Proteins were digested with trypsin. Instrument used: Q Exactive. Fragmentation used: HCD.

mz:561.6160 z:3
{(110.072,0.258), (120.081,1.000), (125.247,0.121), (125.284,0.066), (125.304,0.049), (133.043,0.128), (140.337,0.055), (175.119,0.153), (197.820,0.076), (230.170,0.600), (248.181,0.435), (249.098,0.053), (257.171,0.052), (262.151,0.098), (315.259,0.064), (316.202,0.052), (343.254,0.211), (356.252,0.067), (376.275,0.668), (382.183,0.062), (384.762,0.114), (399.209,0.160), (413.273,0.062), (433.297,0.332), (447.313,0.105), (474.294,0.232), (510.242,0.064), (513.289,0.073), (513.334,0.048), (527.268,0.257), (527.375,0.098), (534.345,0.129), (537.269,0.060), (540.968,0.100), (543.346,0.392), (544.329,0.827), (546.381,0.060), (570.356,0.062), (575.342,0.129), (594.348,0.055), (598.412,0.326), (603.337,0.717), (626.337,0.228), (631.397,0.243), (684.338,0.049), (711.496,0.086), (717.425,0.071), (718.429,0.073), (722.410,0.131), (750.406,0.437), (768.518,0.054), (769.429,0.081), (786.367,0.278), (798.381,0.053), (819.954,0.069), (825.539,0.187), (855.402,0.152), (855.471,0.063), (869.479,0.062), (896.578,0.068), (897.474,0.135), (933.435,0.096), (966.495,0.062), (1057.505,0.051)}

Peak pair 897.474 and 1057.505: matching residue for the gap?
Peak-to-peak difference 160.031; matches cysteine (C) with carbamidomethylation, residue mass 160.031.

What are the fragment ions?
m/z 110.072: imm(H)
m/z 120.081: imm(F)
m/z 133.043: imm(C(cam))
m/z 175.119: y1+
m/z 230.170: cleaved tag
m/z 262.151: y2+
m/z 315.259: a1+
m/z 343.254: b1+
m/z 382.183: y3-NH3+
m/z 399.209: y3+
m/z 474.294: b2+
m/z 510.242: y4-NH3+
m/z 527.268: y4+
m/z 575.342: a3+
m/z 603.337: b3+
m/z 626.337: y5+
m/z 722.410: a4+
m/z 750.406: b4+
m/z 786.367: y6+
m/z 869.479: a5+
m/z 897.474: b5+
m/z 933.435: y7+
m/z 1057.505: b6+

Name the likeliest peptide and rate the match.
1. [TMT6plex]-LMEFFC[Carbamidomethyl]VQHSR [secure, 99%]